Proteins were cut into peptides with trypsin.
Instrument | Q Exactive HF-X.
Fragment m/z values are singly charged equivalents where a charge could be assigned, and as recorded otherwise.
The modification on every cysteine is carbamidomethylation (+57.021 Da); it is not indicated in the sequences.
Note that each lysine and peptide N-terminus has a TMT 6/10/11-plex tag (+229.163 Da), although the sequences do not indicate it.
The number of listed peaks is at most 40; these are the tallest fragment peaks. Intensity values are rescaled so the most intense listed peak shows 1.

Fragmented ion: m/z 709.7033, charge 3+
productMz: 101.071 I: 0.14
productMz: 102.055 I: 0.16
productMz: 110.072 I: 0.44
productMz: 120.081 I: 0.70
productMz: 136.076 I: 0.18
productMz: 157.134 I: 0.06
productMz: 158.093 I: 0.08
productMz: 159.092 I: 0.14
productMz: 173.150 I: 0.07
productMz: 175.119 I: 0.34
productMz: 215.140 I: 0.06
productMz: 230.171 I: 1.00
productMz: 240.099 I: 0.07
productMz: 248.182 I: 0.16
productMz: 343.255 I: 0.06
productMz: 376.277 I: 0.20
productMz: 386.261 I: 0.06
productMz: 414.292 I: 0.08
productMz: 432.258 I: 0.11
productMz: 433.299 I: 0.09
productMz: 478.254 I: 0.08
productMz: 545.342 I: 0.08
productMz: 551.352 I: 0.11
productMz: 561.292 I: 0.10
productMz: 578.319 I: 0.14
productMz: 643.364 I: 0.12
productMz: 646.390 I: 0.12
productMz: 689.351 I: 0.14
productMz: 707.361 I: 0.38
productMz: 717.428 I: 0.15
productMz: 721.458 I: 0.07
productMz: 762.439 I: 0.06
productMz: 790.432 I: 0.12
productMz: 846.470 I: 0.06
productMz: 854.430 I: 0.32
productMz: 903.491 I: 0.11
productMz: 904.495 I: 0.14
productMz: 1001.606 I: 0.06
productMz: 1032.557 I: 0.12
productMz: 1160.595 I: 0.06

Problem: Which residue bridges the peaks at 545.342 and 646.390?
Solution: Observed difference: 101.048. Matching residue: threonine (T). Residue mass: 101.048.

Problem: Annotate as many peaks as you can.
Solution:
175.12	y1 +R
432.26	y4 +SVA
545.34	y5 +L
646.39	y6 +T
717.43	y7 +A
846.47	y8 +E
903.49	y9 +G
1160.60	y11 +EQ
478.25	b2 +TM[Oxidation]
707.36	b4 +TQ
854.43	b5 +F
158.09	y1-NH3
561.29	b3-H2O
643.36	b4-CH4SO
689.35	b4-H2O
790.43	b5-CH4SO
1032.56	b7-CH4SO
215.14	TL internal
101.07	Imm-Q
102.06	Imm-E
120.08	Imm-F
230.17	cleaved tag

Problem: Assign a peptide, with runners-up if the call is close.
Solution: TM[Oxidation]TQFLEQGEATLSVAR
Conf.: 0.99